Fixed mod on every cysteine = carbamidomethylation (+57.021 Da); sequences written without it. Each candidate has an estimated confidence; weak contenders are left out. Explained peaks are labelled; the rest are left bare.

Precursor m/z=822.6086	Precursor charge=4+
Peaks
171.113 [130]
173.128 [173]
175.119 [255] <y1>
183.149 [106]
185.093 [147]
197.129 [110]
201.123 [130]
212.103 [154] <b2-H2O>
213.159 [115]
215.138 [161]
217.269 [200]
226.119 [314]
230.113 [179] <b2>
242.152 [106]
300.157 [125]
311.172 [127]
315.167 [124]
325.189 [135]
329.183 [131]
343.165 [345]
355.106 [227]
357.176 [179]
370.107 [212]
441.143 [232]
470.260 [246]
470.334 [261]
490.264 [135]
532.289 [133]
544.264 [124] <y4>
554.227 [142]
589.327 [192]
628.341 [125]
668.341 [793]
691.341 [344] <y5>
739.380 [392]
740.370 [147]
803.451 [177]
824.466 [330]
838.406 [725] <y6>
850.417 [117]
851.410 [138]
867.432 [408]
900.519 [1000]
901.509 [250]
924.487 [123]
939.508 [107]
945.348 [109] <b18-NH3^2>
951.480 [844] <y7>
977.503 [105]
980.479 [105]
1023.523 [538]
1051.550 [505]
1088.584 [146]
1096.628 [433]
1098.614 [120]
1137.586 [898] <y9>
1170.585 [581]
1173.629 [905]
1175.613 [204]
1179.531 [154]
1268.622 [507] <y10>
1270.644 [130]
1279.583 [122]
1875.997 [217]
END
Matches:
#1 QTCASNSGHPTSCCSAAELMSVLFFHTMR [probable, 90%]
Mods: only the fixed ones; Cleavages seen: 8 of 28; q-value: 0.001; Organism: Danio rerio

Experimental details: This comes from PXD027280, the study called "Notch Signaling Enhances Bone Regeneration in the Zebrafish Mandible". Origin (species): Danio rerio. Experimental condition: material: regenerating mandible tissue. Protease used: trypsin. Mass spectrometer: Q Exactive HF. Peaks come from MaxQuant's processed lists, in which most multiply charged fragments are given as 1+.